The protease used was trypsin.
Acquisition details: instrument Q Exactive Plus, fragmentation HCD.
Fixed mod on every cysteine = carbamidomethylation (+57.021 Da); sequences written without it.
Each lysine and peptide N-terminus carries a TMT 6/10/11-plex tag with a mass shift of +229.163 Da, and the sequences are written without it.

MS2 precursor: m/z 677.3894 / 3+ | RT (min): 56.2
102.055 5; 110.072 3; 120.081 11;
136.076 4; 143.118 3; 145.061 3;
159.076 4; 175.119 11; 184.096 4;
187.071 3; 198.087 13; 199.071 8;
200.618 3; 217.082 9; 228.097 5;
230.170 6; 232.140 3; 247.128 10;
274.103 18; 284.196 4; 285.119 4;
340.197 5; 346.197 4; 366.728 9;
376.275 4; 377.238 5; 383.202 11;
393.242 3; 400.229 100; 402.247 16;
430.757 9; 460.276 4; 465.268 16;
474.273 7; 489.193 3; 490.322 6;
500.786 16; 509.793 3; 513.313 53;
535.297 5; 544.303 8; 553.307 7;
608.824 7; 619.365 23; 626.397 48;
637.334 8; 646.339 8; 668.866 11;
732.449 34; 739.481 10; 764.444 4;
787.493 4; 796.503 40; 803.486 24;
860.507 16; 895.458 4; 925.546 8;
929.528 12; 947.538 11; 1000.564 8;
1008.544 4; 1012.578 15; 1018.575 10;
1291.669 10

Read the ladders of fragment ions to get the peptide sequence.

Precursor record: m/z 677.3894 | charge 3+ | neutral mass 2029.146 Da.

y series, read from the C-terminus, starting from water plus a proton (19.018):
y1 175.119: +156.101 = R
y2 232.140: +57.021 = G
y4 400.229: +168.089 = a mass that would fit A + P
y5 513.313: +113.084 = L/I
y6 626.397: +113.084 = L/I
y7 739.481: +113.084 = L/I
y8 796.503: +57.022 = G
y9 925.546: +129.043 = E
y10 1012.578: +87.032 = S
Last y -> MH+ (whole peptide): 1017.58 = a gap, not read here

b series, read from the N-terminus, beginning at a proton (1.007):
b1 377.238: +376.231 = F with the terminal +229.16
b2 490.322: +113.084 = L/I
b3 619.365: +129.043 = E
b4 732.449: +113.084 = L/I
b5 803.486: +71.037 = A
b6 860.507: +57.021 = G
b7 947.538: +87.031 = S
b8 1018.575: +71.037 = A
b ion 1291.669: +273.094 = a mass that would fit S + W

These singly charged ions give only part of the sequence: FLELAGSASEGLLL[168.089 Da]GR. L is written for L/I.

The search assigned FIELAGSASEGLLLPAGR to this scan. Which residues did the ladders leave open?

168.089 Da is PA, whose residues add up to 168.090.
Calculated mass 2029.141 Da; observed 2029.146 Da.

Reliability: confident, 99%
Fragment annotation: 175.119 -> y(1) | 232.140 -> y(2) | 400.229 -> y(4) | 200.618 -> y(4)^2 | 513.313 -> y(5) | 626.397 -> y(6) | 739.481 -> y(7) | 796.503 -> y(8) | 925.546 -> y(9) | 1012.578 -> y(10) | 377.238 -> b(1) | 490.322 -> b(2) | 619.365 -> b(3) | 732.449 -> b(4) | 803.486 -> b(5) | 860.507 -> b(6) | 947.538 -> b(7) | 1018.575 -> b(8) | 1291.669 -> b(11) | 383.202 -> y(4)-NH3 | 929.528 -> b(7)-H2O | 1000.564 -> b(8)-H2O | 145.061 -> internal GS | 159.076 -> internal SA | 187.071 -> internal EG | 199.071 -> internal SE-H2O | 217.082 -> internal SE | 274.103 -> internal SEG | 284.196 -> internal GLL | 102.055 -> immonium E | 120.081 -> immonium F | 230.170 -> tag ion